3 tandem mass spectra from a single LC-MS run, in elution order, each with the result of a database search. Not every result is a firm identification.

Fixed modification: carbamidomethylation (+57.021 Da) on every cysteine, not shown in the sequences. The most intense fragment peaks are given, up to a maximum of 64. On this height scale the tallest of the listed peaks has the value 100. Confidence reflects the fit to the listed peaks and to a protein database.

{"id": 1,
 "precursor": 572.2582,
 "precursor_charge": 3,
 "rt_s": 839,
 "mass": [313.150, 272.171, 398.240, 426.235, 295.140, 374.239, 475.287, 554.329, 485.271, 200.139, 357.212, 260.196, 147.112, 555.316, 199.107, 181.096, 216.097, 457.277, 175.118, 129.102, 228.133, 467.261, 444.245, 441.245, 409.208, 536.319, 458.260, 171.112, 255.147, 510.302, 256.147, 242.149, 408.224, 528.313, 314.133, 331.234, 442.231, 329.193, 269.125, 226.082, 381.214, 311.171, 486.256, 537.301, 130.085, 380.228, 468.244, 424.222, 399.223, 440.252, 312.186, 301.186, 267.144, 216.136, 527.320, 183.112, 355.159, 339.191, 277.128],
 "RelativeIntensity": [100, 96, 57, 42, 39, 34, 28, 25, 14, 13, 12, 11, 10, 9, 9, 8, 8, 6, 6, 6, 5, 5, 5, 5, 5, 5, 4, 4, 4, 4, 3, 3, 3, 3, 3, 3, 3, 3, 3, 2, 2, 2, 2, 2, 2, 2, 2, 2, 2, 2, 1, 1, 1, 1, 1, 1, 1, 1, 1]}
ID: not identified
Measured neutral mass: 1713.753 Da

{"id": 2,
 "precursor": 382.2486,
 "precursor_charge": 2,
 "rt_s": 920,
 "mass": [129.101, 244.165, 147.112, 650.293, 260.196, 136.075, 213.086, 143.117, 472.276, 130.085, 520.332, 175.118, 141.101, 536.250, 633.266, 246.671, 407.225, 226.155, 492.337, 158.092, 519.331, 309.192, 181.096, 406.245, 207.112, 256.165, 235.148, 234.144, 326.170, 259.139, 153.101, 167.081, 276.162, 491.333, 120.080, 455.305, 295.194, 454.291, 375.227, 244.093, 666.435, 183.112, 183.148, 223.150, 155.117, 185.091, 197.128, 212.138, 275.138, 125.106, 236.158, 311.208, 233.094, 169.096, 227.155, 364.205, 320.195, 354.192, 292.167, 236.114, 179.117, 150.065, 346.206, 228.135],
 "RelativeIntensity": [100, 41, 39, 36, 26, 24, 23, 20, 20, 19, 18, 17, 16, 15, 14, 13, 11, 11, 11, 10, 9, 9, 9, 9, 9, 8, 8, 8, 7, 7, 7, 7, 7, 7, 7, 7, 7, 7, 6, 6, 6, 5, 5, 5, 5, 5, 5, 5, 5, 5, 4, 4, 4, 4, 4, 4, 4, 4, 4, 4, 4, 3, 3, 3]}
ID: unknown
Measured neutral mass: 762.483 Da

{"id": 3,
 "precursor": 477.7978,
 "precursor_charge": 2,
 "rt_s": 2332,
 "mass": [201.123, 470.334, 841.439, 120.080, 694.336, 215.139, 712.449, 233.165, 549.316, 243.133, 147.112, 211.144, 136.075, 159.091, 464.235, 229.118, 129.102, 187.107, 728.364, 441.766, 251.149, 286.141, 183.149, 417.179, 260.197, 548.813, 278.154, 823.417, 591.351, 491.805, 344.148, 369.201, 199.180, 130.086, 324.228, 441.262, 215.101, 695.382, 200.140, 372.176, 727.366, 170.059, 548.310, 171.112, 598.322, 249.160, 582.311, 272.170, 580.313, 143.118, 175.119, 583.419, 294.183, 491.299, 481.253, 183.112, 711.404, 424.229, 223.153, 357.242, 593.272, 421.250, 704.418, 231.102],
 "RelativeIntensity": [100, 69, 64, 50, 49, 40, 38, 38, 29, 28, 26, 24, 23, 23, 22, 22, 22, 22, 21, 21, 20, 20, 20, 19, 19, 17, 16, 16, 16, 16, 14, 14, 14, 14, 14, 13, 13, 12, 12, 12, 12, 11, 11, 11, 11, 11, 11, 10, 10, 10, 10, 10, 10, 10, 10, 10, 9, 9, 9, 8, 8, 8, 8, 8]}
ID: no confident match
Measured neutral mass: 953.581 Da

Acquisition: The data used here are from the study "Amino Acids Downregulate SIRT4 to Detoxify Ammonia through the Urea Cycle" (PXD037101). The sample originates from Mus musculus. The study asks how amino acids regulate ammonia removal and shows that SIRT4 removes lysine carbamylation from ornithine transcarbamylase (OTC K307) to inactivate it. These two runs are carbamyl-lysine-enriched peptide analyses of mouse liver, used to screen for carbamylated proteins. The peptides come from proteins digested with trypsin. Instrument: Orbitrap Fusion Lumos, HCD.